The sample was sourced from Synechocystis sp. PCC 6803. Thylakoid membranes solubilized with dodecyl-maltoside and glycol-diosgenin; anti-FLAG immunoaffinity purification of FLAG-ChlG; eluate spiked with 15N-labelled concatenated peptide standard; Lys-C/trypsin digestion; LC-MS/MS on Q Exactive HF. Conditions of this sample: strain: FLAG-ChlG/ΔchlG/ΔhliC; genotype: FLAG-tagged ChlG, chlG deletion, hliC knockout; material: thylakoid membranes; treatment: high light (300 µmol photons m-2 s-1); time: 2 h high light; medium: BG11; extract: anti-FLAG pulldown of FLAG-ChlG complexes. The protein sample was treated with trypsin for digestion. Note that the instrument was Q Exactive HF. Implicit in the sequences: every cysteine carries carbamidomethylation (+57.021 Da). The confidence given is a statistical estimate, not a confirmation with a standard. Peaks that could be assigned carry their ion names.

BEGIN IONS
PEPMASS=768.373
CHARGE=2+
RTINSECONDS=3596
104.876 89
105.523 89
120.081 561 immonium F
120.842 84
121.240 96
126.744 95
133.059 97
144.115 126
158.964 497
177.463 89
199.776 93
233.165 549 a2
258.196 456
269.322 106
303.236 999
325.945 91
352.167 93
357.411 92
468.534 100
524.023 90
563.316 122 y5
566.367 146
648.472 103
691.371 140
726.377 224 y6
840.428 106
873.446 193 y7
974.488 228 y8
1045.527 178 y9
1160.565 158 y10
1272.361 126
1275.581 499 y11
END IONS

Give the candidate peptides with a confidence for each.
IFDDATFYSSLTR
Assignment confidence: firm, 99%

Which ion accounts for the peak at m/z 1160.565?
The peak at m/z 1160.565 is the ion y10, which here means the last 10 residues (DATFYSSLTR), charge 1+.

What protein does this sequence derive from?
Slr0909 protein (slr0909, Q55375), residues 288 to 300.

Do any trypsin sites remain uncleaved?
Zero missed sites.

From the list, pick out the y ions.
y5, y6, y7, y8, y9, y10 and y11.